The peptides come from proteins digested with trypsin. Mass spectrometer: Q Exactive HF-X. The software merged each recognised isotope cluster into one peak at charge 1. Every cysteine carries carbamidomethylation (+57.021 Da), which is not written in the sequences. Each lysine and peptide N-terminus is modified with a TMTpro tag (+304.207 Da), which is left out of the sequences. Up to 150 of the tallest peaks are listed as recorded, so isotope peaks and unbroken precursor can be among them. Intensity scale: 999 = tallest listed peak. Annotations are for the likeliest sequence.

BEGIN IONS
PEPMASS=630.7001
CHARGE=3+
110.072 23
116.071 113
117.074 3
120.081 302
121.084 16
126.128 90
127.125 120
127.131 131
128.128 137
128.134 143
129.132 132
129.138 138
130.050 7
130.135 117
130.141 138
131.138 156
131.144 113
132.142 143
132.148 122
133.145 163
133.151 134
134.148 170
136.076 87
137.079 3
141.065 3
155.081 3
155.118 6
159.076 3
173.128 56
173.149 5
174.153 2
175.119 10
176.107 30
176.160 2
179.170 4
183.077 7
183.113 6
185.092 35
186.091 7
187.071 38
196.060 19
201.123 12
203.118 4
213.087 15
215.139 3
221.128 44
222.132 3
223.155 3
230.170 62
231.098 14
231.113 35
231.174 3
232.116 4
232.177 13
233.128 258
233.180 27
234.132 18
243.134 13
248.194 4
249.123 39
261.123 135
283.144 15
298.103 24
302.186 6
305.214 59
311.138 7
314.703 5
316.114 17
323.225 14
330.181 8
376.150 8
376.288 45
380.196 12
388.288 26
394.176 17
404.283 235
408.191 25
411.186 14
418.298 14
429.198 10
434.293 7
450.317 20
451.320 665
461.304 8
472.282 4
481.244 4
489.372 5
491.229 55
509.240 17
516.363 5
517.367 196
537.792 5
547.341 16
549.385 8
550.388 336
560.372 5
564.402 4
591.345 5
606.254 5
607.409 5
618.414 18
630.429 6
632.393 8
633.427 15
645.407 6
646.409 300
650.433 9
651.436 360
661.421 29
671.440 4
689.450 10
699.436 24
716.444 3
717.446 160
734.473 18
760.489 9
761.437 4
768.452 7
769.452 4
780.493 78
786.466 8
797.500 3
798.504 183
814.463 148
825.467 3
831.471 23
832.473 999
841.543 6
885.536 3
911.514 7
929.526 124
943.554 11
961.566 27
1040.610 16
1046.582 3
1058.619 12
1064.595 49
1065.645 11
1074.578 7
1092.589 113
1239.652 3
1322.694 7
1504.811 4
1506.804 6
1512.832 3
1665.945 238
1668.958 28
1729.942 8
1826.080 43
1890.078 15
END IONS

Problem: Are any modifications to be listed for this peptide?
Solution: No modification to report.

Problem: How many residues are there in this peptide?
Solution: 11 residues long.

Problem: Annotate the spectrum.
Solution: 451.320 (y1 +K), 550.388 (y2 +V), 651.436 (y3 +T), 798.504 (y4 +F), 961.566 (y5 +Y), 1058.619 (y6 +P), 404.283 (b1 +V), 517.367 (b2 +L), 646.409 (b3 +E), 717.446 (b4 +A), 832.473 (b5 +D), 929.526 (b6 +P), 1092.589 (b7 +Y), 1239.652 (b8 +F), 434.293 (y1-NH3), 633.427 (y3-H2O), 780.493 (y4-H2O), 943.554 (y5-H2O), 472.282 (y5-H2O 2+), 1040.610 (y6-H2O), 699.436 (b4-H2O), 814.463 (b5-H2O), 911.514 (b6-H2O), 1074.578 (b7-H2O), 1322.694 (b9-H2O), 376.288 (a1), 489.372 (a2), 618.414 (a3), 689.450 (a4), 1064.595 (a7), 1890.078 (prec), 159.076 (int. AD-CO), 173.128 (int. TV-CO), 183.113 (int. TV-H2O), 185.092 (int. DP-CO), 187.071 (int. AD), 201.123 (int. TV), 213.087 (int. DP), 215.139 (int. LE-CO), 221.128 (int. FT-CO), 231.113 (int. FT-H2O), 233.128 (int. PY-CO), 243.134 (int. LE), 249.123 (int. FT), 261.123 (int. PY), 283.144 (int. YF-CO), 298.103 (int. EAD-H2O), 311.138 (int. YF), 316.114 (int. EAD), 376.150 (int. DPY), 408.191 (int. PYF), 429.198 (int. LEAD), 509.240 (int. PYFT), 120.081 (immonium F), 136.076 (immonium Y), 305.214 (intact tag), 126.128 (tag reporter), 127.125 (tag reporter), 127.131 (tag reporter), 128.128 (tag reporter), 128.134 (tag reporter), 129.132 (tag reporter), 129.138 (tag reporter), 130.135 (tag reporter), 130.141 (tag reporter), 131.138 (tag reporter), 131.144 (tag reporter), 132.142 (tag reporter), 132.148 (tag reporter), 133.145 (tag reporter), 133.151 (tag reporter), 134.148 (tag reporter), 121.084 (immonium F isotope), 137.079 (immonium Y isotope), 222.132 (int. FT-CO isotope), 232.116 (int. FT-H2O isotope), 234.132 (int. PY-CO isotope)

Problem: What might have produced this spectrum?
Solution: VLEADPYFTVK
Assignment confidence: secure, 99%

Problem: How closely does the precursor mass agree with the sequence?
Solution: Theoretical m/z 630.7005; mass error -0.6 ppm.

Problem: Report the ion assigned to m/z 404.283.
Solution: The peak at m/z 404.283 is the ion b1, which here means the first residue (V), charge 1+.